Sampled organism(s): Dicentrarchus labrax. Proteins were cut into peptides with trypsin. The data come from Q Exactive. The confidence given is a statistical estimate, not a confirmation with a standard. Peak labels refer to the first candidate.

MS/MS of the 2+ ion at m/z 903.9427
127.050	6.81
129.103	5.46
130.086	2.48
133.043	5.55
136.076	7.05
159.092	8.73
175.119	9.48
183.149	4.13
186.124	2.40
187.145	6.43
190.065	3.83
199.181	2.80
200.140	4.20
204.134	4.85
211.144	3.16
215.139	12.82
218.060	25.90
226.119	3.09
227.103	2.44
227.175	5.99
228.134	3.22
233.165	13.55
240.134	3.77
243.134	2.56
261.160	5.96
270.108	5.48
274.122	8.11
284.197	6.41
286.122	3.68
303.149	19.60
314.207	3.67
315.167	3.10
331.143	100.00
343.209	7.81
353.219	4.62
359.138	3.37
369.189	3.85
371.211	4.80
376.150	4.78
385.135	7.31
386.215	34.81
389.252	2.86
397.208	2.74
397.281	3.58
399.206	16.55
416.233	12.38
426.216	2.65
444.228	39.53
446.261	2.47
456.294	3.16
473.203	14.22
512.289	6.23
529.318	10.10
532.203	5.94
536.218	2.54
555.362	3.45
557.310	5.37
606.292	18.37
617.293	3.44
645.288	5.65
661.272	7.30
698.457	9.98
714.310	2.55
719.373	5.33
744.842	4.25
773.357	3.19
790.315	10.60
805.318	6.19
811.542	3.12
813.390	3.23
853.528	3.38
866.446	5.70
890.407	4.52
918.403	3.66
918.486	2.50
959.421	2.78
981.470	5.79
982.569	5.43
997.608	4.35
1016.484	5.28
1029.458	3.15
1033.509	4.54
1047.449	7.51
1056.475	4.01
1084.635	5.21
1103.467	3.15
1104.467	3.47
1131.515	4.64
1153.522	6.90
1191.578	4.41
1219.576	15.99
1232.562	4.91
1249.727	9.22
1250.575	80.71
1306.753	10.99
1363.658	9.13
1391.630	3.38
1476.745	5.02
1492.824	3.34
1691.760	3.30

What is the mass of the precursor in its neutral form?
1805.871 Da, i.e. (m/z − 1.00728) × 2.

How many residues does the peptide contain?
The peptide has 16 residues.

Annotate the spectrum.
204.13	y2
446.26	y4
606.29	y5
719.37	y6
866.45	y7
981.47	y8
1153.52	y10
1250.58	y11
1363.66	y12
1476.75	y13
218.06	b2
331.14	b3
444.23	b4
557.31	b5
129.10	y1-H2O
130.09	y1-NH3
186.12	y2-H2O
315.17	y3-H2O
1232.56	y11-H2O
426.22	b4-H2O
133.04	a1
190.07	a2
303.15	a3
416.23	a4
529.32	a5
183.15	int. LP-CO
199.18	int. IL-CO
211.14	int. LP
215.14	int. LE-CO
227.18	int. IL
233.17	int. FI-CO
243.13	int. LE
261.16	int. FI
270.11	int. PGD
274.12	int. IC(+57.02)
284.20	int. GIL
385.14	int. PGDD
397.28	int. GILL
532.20	int. PGDDF
536.22	int. DFIC(+57.02)
645.29	int. PGDDFI

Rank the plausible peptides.
C(+57.02)GILLPGDDFIC(+57.02)LEGK - high
Looks chimeric with: NIFSHDVSEFGMDGSSGELPLVTIR (3+, m/z 903.11): y1 175.12, b2 228.13, y3 389.25, y6 698.46, y7 811.54, b7 813.39, y9 997.61, b9 1029.46, y10 1084.64